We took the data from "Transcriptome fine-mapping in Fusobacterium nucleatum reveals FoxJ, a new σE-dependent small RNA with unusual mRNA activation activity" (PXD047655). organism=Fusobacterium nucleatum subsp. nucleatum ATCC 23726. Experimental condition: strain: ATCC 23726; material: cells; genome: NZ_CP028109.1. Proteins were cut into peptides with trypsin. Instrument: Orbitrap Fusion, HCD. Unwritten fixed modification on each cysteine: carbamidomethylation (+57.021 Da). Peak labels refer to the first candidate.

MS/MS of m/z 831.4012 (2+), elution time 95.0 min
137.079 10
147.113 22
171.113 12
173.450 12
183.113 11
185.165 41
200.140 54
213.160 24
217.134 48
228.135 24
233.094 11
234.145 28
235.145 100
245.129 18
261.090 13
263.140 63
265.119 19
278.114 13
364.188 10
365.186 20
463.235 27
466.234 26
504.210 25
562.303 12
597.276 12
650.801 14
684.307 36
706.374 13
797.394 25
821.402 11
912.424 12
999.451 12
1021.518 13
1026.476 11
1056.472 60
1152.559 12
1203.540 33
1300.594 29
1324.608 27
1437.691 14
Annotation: y1 (147.113); y5 (463.235); y6 (562.303); b2 (213.160); a2 (185.165)
Potential peptides: {"IVYNFDNSFVGGAMK": 0.90}
Elemental formula: C76H112N18O22S | Calculated monoisotopic mass: 1660.7919 Da | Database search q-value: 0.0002 | From protein: MORN repeat protein (HMPREF0397_1172, D5RD87) | Residues: 210-224 | Organism: Fusobacterium nucleatum | Neutral mass: 1660.788 Da | Residues whose order the peaks leave open: I1-V2, Y3-F9, G11-M14